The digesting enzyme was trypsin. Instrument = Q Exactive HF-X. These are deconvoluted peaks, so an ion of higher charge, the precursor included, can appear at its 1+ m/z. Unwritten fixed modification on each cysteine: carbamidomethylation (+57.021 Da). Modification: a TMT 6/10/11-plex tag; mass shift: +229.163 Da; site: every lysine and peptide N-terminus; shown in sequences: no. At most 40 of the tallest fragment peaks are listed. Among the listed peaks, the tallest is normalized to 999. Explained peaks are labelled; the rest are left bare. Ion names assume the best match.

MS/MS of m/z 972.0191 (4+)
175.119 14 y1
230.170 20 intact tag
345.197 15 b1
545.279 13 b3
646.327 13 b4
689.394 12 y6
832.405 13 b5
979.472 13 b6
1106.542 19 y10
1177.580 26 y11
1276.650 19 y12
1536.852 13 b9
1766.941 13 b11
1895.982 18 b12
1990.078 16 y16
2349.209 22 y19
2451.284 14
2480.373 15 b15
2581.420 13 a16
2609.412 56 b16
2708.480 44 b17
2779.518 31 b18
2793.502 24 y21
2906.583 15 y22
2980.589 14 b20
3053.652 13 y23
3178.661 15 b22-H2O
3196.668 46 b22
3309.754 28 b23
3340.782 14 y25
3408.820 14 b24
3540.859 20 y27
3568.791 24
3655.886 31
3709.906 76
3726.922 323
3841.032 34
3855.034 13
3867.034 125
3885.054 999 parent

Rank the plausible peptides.
DAETWFLSKTEELNKEVASNSELVQSSR, probability 99%

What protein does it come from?
Keratin, type I cytoskeletal 16 (KRT16, P08779), residues 303 to 330.

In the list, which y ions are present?
y1, y6, y10, y11, y12, y16, y19, y21, y22, y23, y25 and y27.

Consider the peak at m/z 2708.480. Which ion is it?
At m/z 2708.480: b17, corresponding to the first 17 residues (DAETWFLSKTEELNKEV), charge 1+.